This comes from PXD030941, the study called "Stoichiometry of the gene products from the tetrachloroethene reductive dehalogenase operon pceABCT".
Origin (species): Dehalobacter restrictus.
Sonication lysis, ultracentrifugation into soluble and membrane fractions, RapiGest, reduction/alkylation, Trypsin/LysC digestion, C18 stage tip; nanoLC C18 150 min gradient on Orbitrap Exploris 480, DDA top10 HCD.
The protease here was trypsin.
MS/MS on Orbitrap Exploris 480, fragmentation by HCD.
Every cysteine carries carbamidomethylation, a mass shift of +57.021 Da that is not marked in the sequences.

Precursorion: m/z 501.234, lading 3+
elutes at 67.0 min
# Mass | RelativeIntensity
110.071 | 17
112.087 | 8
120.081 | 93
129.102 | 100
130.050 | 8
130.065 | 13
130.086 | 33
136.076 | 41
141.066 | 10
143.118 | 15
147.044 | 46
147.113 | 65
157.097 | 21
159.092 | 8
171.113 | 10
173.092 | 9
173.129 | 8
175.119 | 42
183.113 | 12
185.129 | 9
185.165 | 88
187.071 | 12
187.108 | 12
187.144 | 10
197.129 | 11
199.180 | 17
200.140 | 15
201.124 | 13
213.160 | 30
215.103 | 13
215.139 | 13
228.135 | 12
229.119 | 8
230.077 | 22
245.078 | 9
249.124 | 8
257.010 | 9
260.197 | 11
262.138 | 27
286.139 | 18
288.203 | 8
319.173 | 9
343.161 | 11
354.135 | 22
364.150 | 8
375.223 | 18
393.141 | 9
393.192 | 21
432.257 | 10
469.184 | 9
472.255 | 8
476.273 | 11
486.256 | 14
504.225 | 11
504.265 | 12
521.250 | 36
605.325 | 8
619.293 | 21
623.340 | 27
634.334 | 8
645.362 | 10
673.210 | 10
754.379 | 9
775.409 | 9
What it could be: {"VDAFGEEMFDTIK": 0.98}
Modifications: none; Monoisotopic mass: 1500.6806 Da; Bonds covered: 7 of 12; Protein's organism: Dehalobacter restrictus; Measured neutral mass: 1500.680 Da; Residues the ladder does not order: V1-D2, F4-E7, D10-T11
Assigned peaks: 120.081: imm. F; 129.102: y1-18; 130.086: y1-17; 147.113: y1; 187.108: a2; 215.103: b2; 260.197: y2; 286.139: b3; 364.150: internal FDT; 476.273: y4; 605.325: y5-18; 623.340: y5; 754.379: y6